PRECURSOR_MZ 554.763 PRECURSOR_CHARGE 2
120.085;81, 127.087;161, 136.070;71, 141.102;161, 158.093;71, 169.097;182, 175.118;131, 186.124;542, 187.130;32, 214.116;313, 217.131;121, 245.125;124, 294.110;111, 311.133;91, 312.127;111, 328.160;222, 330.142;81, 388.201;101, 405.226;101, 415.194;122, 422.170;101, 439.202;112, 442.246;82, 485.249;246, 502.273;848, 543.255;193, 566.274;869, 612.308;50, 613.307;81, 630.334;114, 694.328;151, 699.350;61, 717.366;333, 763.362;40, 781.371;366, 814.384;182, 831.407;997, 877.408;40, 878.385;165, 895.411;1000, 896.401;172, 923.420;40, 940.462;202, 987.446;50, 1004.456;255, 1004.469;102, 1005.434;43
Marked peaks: [(175.12, "y1"), (566.27, "y4"), (694.33, "y5"), (781.37, "y6"), (895.41, "y7"), (214.12, "b2"), (328.16, "b3"), (415.19, "b4"), (543.26, "b5"), (158.09, "y1-17"), (405.23, "y3-64"), (502.27, "y4-64"), (630.33, "y5-64"), (717.37, "y6-64"), (763.36, "y6-18"), (831.41, "y7-64"), (877.41, "y7-18"), (878.39, "y7-17"), (439.20, "y7-18^2"), (311.13, "b3-17"), (186.12, "a2"), (312.13, "internal NSQ-18"), (330.14, "internal NSQ"), (187.13, "a2 13C")]
Sequence: NVNSQPFM[Oxidation]R
P(correct): 0.98
Modifications: oxidation on M8; Bond coverage: 5 of 8; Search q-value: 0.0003; Neutral mass: 1107.511 Da; Cleavage: one end was not made by the enzyme; Residues whose order the peaks leave open: N1-V2, P6-M8

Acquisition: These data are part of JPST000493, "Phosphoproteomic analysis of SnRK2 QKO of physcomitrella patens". Sample conditions: organism: Physcomitrella patens. Digested with trypsin. The data come from TripleTOF 5600.